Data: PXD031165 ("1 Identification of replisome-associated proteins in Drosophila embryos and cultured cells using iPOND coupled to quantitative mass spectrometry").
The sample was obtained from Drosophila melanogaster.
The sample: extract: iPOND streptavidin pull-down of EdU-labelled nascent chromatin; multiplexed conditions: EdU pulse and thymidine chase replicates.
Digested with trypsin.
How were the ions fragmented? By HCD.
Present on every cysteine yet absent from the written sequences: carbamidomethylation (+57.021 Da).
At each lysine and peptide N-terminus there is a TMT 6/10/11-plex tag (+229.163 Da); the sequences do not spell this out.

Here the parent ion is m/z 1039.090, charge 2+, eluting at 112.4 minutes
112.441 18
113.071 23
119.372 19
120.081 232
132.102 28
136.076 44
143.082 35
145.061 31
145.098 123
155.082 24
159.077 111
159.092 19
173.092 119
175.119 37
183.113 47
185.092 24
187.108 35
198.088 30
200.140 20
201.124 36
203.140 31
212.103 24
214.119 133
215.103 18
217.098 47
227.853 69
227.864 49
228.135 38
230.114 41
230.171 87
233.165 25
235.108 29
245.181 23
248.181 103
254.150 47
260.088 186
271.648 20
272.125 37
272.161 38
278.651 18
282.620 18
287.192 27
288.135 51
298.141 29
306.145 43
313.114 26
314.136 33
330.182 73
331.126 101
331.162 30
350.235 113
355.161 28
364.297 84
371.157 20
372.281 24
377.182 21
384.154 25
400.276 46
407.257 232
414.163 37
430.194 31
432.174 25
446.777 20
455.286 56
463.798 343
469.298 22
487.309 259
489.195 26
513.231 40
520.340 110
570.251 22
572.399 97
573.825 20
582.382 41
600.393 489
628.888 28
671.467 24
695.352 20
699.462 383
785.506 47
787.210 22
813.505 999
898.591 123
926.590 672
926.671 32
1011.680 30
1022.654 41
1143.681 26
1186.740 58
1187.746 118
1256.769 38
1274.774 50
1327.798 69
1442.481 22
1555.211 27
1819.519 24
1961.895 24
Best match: GLSIVNLLFSAASGDVTAL (confidence 99%)
Modifications: only the fixed ones | Calculated monoisotopic mass: 2076.1670 Da | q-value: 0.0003 | Observed mass: 2076.165 Da | Order not shown by the fragments: L8-F9, S10-T17
Fragment ions: y1 at 132.10 | y2 at 203.14 | b1 at 287.19 | b2 at 400.28 | b3 at 487.31 | b4 at 600.39 | b5 at 699.46 | b6 at 813.51 | b7 at 926.59 | b9 at 1186.74 | b3-H2O at 469.30 | b4-H2O at 582.38 | b8-NH3 at 1022.65 | b11-NH3 at 1327.80 | a2 at 372.28 | a4 at 572.40 | a5 at 671.47 | a6 at 785.51 | a7 at 898.59 | internal-AA at 143.08 | internal-SG at 145.06 | internal-TA-CO at 145.10 | internal-TA-H2O at 155.08 | internal-SA at 159.08 | internal-TA at 173.09 | internal-LS-H2O at 183.11 | internal-DV-CO at 187.11 | internal-NL-CO at 200.14 | internal-LS at 201.12 | internal-SAA-H2O at 212.10 | internal-VN at 214.12 | internal-DV at 215.10 | internal-FS-H2O at 217.10 | internal-NL at 228.14 | internal-SAA at 230.11 | internal-FS at 235.11 | internal-VTA-H2O at 254.15 | internal-SGD at 260.09 | internal-GDV at 272.13 | internal-VTA at 272.16 | internal-FSA-H2O at 288.14 | internal-FSA at 306.15 | internal-ASGD at 331.13 | internal-FSAA at 377.18 | F immonium at 120.08 | intact tag at 230.17